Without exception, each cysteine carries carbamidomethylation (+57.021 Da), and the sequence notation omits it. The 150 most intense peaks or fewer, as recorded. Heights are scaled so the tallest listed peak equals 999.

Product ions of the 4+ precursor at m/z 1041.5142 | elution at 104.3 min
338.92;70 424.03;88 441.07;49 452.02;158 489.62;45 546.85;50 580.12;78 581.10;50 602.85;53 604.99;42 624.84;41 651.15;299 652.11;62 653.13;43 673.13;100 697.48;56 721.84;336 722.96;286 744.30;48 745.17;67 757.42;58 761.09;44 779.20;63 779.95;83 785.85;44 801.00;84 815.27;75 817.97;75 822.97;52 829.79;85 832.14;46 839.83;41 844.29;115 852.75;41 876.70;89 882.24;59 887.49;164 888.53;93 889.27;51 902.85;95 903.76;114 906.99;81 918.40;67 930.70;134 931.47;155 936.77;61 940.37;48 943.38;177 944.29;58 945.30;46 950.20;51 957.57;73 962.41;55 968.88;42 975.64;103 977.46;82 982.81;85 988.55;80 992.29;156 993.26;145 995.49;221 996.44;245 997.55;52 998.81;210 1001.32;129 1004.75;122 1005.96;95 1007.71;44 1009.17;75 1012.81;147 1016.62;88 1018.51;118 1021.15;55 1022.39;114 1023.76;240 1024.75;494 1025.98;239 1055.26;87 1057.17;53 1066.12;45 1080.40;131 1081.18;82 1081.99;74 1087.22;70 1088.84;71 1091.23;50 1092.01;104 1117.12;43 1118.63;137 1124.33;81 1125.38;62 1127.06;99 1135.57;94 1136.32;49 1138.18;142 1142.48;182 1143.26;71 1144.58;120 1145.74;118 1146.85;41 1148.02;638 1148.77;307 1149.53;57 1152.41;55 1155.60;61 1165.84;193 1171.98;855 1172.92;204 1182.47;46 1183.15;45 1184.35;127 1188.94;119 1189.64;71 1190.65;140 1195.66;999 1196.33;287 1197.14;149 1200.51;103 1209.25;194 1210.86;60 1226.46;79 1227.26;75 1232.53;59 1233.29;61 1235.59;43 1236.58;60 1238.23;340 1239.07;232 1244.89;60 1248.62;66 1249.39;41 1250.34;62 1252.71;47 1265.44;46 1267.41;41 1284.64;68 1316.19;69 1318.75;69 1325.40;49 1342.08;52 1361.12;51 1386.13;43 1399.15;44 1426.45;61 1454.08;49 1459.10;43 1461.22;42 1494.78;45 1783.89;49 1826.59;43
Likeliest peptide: [Gln->pyro-Glu]-QNLLQAAGNVGQASGELLQQIGESDTDPHFQDVLM[Oxidation]QLAK (98%)
Chemical formula: C178H284N50O63S
Monoisotopic mass: 4162.0277 Da
Bond coverage: 16 of 38
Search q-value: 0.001
Precursor neutral mass: 4162.028 Da
Residues whose order the peaks leave open: Q1-L3, G8-V10, G11-S14, E16-Q19, E23-S24, T26-D27, H29-K39
Fragment assignments: b24++ at 1195.66, y33+++ at 1171.98, y32+++ at 1148.02, y35+++ at 1238.23, y12++ at 721.84, b6 at 651.15, y18++ at 1023.76, y17++ at 995.49, y25+++ at 943.38, y15++ at 887.49, b4 at 452.02, b10 at 992.29, y19++ at 1080.40, y20++ at 1144.58, y11++ at 673.13, y20-H2O++ at 1135.57, y14++ at 829.79, b5 at 580.12, b3 at 338.92, b6 M+1 at 652.11, y24++ at 1386.13

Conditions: Proteins were cut into peptides with trypsin. Which fragmentation method? CID. Low-resolution MS/MS; allow 0.5 m/z on fragment masses.